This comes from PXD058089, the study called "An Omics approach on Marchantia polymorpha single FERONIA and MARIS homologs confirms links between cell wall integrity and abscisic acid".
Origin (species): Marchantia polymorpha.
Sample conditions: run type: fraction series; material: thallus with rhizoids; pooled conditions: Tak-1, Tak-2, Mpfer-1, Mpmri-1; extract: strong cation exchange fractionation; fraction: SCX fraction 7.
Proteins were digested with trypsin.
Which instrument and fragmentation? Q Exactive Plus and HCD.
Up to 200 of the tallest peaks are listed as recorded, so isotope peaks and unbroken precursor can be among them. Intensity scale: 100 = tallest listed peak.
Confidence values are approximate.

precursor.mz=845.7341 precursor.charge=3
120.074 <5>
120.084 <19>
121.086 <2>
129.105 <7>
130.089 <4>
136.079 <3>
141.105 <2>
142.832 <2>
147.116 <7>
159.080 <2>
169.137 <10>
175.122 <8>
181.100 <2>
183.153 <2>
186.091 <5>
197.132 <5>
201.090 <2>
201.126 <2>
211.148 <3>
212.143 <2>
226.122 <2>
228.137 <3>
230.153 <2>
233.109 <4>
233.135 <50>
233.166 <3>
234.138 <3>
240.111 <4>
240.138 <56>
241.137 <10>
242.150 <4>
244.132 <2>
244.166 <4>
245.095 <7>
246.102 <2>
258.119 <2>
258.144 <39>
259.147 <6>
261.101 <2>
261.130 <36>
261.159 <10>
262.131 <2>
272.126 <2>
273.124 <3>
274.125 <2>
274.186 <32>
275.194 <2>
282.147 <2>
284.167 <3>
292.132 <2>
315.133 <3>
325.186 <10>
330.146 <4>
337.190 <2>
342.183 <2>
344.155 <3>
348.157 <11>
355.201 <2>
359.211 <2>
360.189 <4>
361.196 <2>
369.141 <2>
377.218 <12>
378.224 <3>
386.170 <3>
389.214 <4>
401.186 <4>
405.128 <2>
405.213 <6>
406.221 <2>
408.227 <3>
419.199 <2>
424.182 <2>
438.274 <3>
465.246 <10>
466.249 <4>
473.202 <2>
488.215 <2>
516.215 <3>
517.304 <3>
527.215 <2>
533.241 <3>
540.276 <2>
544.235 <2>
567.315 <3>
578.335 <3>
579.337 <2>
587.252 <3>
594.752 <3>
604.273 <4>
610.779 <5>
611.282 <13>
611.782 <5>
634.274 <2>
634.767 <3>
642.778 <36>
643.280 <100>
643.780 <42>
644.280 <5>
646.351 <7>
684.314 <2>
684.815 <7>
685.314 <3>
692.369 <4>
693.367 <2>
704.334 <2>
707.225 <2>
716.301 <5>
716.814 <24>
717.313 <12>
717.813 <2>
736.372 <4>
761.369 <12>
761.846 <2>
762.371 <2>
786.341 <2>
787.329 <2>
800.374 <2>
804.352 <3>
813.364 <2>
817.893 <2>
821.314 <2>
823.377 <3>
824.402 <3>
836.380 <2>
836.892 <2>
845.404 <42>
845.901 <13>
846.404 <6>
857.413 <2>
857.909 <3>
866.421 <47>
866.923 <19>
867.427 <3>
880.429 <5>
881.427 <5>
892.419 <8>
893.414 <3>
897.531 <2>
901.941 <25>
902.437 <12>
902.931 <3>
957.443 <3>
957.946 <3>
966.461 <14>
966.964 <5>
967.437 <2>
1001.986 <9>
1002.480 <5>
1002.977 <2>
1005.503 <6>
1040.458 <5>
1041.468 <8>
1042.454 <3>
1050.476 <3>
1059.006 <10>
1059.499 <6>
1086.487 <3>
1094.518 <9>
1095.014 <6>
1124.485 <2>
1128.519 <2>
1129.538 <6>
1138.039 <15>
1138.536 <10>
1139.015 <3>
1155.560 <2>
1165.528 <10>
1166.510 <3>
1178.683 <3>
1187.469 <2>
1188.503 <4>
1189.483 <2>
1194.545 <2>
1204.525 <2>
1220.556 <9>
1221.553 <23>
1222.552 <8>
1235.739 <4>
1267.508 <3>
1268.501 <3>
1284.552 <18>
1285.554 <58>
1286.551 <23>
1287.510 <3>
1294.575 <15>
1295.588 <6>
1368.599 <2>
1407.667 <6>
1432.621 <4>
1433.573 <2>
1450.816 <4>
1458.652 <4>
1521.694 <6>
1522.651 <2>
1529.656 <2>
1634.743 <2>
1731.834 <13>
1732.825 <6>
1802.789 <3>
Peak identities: y1 +R = 175.122, y2 +V = 274.186, y3 +D = 389.214, y4 +K = 517.304, y5 +E = 646.351, y6 +D = 761.369, y7 +M = 892.419, y8 +L = 1005.503, y9 +C[Carbamidomethyl] = 1165.528, y10 +E = 1294.575, y11 +I = 1407.667, y11^2+ = 704.334, y12 +N = 1521.694, y13^2+ +L = 817.893, y14 +P = 1731.834, y14^2+ = 866.421, y15^2+ +A = 901.941, y16^2+ +E = 966.461, y17^2+ +A = 1001.986, y18^2+ +N = 1059.006, y19^2+ +A = 1094.518, y20^2+ +S = 1138.039, b2 +M[Oxidation]L = 261.130, b3 +S = 348.157, b4 +A = 419.199, b5 +N = 533.241, b6 +A = 604.273, b8 +EA = 804.352, b11 +PLN = 1128.519, y14-H2O^2+ = 857.413, y14-NH3^2+ = 857.909, y16-H2O^2+ = 957.443, y18-NH3^2+ = 1050.476, y20-NH3^2+ = 1129.538, b3-H2O = 330.146, b4-H2O = 401.186, b5-NH3 = 516.215, b6-CH4SO = 540.276, b6-NH3 = 587.252, b8-H2O = 786.341, b8-NH3 = 787.329, a2 = 233.135, precursor-CH4SO^3+ = 824.402, int AEA = 272.126, int PLN = 325.186, int SANA = 344.155, int PLNIE = 567.315, a2 M+1 = 234.138, b2 M+1 = 262.131, y6 M+1 = 762.371, y14^2+ M+1 = 866.923, y14^2+ M+2 = 867.427, y15^2+ M+1 = 902.437, y15^2+ M+2 = 902.931, y16-H2O^2+ M+1 = 957.946, y16^2+ M+1 = 966.964, y17^2+ M+1 = 1002.480, y17^2+ M+2 = 1002.977, y18^2+ M+1 = 1059.499, y19^2+ M+1 = 1095.014, y20^2+ M+1 = 1138.536, y10 M+1 = 1295.588, y14 M+1 = 1732.825
Candidate peptides:
#1 M[Oxidation]LSANAEAPLNIEC[Carbamidomethyl]LMDEKDVR | 0.99
Modified residues: oxidation on M1 and carbamidomethylation on C14
Formula: C104H175N29O38S3
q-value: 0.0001
Protein match: Uncharacterized protein (AXG93_209s1180, A0A176VHK3)
Protein positions: 274-295
Protein's organism: Marchantia polymorpha
Measured neutral mass: 2534.180 Da
Residues whose order the peaks leave open: M1-L2
Probably co-isolated: GSLFPMC[Carbamidomethyl]GM[Oxidation]NLGFNK (2+), giving b3 = 258.144, b4 = 405.213, y4 = 465.246, y6 = 692.369, y11 = 1284.552